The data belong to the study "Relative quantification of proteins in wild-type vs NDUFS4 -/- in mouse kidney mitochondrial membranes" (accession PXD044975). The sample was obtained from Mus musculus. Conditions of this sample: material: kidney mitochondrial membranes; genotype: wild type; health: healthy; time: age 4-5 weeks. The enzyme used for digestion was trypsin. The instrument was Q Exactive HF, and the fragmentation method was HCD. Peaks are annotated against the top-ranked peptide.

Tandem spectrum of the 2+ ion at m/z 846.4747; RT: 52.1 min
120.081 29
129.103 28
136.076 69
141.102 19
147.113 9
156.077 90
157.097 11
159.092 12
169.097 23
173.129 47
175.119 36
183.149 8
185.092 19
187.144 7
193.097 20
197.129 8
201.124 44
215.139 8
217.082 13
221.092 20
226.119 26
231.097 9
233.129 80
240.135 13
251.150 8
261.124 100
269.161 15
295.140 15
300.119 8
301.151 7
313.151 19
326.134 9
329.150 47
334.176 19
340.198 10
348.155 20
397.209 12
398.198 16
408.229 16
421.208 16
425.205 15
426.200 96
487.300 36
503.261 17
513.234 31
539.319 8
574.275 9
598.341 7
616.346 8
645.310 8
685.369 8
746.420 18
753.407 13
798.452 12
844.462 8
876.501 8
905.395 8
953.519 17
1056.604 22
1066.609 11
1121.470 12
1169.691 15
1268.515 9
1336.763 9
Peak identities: y1 at 156.077 | y2 at 269.161 | y3 at 340.198 | y4 at 503.261 | y5 at 616.346 | y6 at 753.407 | y8 at 953.519 | y9 at 1066.609 | y14^2 at 746.420 | b2 at 201.124 | y2-H2O at 251.150 | b5-H2O at 408.229 | a2 at 173.129 | int PAG at 226.119 | int PAGS at 313.151 | int PAGSLI at 539.319 | imm. Y at 136.076
Proposed sequence: SLPAGSLISLHIYALH
Match confidence: 0.98
Chemical formula: C79H126N20O21; Monoisotopic mass: 1690.9406 Da; Error: -3.4 ppm; Explained intensity: 31%; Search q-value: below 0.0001; Peptide ends: one end was not made by the enzyme; Order taken from the database: S1-L2, P3-L7, S9-L10